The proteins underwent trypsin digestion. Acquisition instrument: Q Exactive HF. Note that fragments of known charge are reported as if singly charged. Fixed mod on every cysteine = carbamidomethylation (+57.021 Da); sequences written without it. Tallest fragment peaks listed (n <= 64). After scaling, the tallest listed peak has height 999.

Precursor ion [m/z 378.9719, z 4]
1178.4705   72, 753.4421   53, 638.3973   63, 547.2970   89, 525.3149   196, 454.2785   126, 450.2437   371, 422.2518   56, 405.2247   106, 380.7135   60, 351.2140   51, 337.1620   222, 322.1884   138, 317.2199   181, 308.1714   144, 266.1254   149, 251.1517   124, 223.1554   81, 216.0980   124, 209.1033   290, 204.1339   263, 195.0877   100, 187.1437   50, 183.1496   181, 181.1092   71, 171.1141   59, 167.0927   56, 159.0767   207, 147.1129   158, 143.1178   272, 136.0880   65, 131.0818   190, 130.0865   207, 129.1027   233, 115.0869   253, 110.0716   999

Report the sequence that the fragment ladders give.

The precursor at m/z 378.9719, charge 4+, has a neutral mass of 1511.858 Da.

y series, C-terminal residue first, counted from water plus a proton (19.018):
y1 147.1129: +128.0951 = K
y2 204.1339: +57.0210 = G
y3 317.2199: +113.0860 = L/I
y4 454.2785: +137.0586 = H
y5 525.3149: +71.0364 = A
y6 638.3973: +113.0824 = L/I
Delta mass, final y ion to intact peptide (MH+): 874.47 = a stretch that the mass alone does not identify

b ladder, read from the N-terminal end, beginning with a proton (1.007):
b2 171.1141: +170.1068 = possibly A + V, or G + L/I
b3 308.1714: +137.0573 = H
b5 450.2437: +142.0723 = tentatively A + A
b6 547.2970: +97.0533 = P

From b 547.2970, y 638.3973 and the neutral mass: 328.18 = a stretch that the mass alone does not identify

What the steps support is <gap 170.1068>H<gap 142.0723>P<gap 328.18>LAHLGK; they leave the rest open. L is written for L/I.

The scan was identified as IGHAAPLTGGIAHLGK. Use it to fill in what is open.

IG weighs 170.106, for the gap of 170.1068.
AA weighs 142.074, for the gap of 142.0723.
LTGG weighs 328.175, for the gap of 328.18.
Total: 1511.857 Da calculated, 1511.858 Da from the precursor.

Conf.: 0.99
Matched peaks:
147.1129: y1
204.1339: y2
317.2199: y3
454.2785: y4
525.3149: y5
638.3973: y6
171.1141: b2
308.1714: b3
450.2437: b5
547.2970: b6
129.1027: y1-H2O
130.0865: y1-NH3
143.1178: a2
422.2518: a5
131.0818: int. TG-CO
159.0767: int. TG
167.0927: int. GH-CO
181.1092: int. HA-CO
195.0877: int. GH
209.1033: int. HA
216.0980: int. TGG
223.1554: int. HL-CO
251.1517: int. HL
266.1254: int. GHA
322.1884: int. IAH
337.1620: int. GHAA
110.0716: H immonium